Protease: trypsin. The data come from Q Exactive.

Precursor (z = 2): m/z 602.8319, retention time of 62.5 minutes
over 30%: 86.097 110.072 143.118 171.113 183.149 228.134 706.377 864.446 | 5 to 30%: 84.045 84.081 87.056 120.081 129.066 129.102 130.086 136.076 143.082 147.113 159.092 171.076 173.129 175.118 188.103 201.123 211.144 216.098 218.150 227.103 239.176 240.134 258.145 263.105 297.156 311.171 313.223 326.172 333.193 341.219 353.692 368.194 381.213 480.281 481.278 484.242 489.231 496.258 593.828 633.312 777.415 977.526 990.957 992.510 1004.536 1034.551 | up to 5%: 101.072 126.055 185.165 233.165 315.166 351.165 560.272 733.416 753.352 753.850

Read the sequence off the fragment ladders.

The precursor ion (m/z 602.8319, charge 2+) has a neutral mass of 1203.649 Da.

y series, read from the C-terminus, beginning at water plus a proton (19.018):
y1 147.113: +128.095 = K
y2 218.150: +71.037 = A
y3 381.213: +163.063 = Y
y4 480.281: +99.068 = V
y6 706.377: +226.096 = perhaps E + P (order unknown)
y7 777.415: +71.038 = A
y8 864.446: +87.031 = S
y9 977.526: +113.080 = L/I
y10 1034.551: +57.025 = G
Step from the last y ion to MH+: 170.11 = perhaps A + V, or G + L/I (order unknown)

Starting from a proton (1.007), the b series reads from the N-terminus:
b2 171.113: +170.106 = perhaps A + V, or G + L/I (order unknown)
b3 228.134: +57.021 = G
b4 341.219: +113.085 = L/I

Together the steps give <gap 170.106>GLSA<gap 226.096>VYAK, with each open stretch written as its mass. Leu and Ile weigh the same, so both are written L.

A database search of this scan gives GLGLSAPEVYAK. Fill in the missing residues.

The gap of 170.106 is GL, calculated 170.106.
The gap of 226.096 is PE, calculated 226.095.
The whole peptide comes to 1203.650 Da, against 1203.649 measured.

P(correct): 0.99
Identified fragments: Imm-E-H2O at 84.045, Imm-K-NH3 at 84.081, Imm-L/I at 86.097, y1-H2O at 129.102, y1-NH3 at 130.086, Imm-Y at 136.076, a2 at 143.118, y1 at 147.113, b2 at 171.113, y2-NH3 at 201.123, y2 at 218.150, internal PE at 227.103, b3 at 228.134, internal GLS-H2O at 240.134, internal GLS at 258.145, a4 at 313.223, internal PEV at 326.172, b4 at 341.219, y6 2+ at 353.692, y3 at 381.213, y4 at 480.281, b6-H2O at 481.278, internal PEVY at 489.231, internal PEVYA at 560.272, p-H2O 2+ at 593.828, y6 at 706.377, y7 at 777.415, y8 at 864.446, y9 at 977.526, y10 at 1034.551